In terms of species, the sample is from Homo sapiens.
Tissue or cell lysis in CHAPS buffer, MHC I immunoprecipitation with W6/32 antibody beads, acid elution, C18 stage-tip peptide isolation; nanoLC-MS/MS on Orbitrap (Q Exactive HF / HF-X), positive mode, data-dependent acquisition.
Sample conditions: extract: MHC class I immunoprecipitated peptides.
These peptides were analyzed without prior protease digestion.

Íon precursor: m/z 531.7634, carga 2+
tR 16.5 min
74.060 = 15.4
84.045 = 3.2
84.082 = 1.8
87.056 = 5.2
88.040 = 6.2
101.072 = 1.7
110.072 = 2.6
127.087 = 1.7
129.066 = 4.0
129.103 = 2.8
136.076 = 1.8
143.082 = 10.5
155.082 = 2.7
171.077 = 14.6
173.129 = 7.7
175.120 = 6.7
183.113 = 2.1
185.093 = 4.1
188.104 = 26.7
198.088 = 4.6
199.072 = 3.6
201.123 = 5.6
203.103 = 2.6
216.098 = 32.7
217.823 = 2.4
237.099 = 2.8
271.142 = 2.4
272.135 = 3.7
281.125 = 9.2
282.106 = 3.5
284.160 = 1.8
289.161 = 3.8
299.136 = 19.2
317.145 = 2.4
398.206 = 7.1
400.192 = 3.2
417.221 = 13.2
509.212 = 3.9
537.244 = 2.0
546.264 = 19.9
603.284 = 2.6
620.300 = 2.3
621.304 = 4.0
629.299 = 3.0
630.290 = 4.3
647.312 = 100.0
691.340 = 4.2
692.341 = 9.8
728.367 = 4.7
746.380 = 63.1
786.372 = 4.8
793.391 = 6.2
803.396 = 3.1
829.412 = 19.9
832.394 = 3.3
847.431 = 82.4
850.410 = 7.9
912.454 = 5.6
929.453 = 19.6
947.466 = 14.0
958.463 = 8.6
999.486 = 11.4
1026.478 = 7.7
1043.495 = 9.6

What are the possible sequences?
#1 NTTVTEQNR, very high, 99%

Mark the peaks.
74.060 = immonium T; 84.045 = immonium E-H2O; 87.056 = a1+; 101.072 = immonium Q; 173.129 = internal-TV-CO; 175.120 = y1+; 183.113 = internal-TV-H2O; 185.093 = internal-TT-H2O; 188.104 = a2+; 198.088 = b2-H2O+; 199.072 = b2-NH3+; 201.123 = internal-TV; 203.103 = internal-TT; 216.098 = b2+; 272.135 = y2-NH3+; 289.161 = y2+; 299.136 = b3-H2O+; 317.145 = b3+; 398.206 = b4-H2O+; 400.192 = y3-NH3+; 417.221 = y3+; 546.264 = y4+; 629.299 = y5-H2O+; 630.290 = y5-NH3+; 647.312 = y5+; 728.367 = y6-H2O+; 746.380 = y6+; 829.412 = y7-H2O+; 847.431 = y7+

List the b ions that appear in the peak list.
b2 and b3.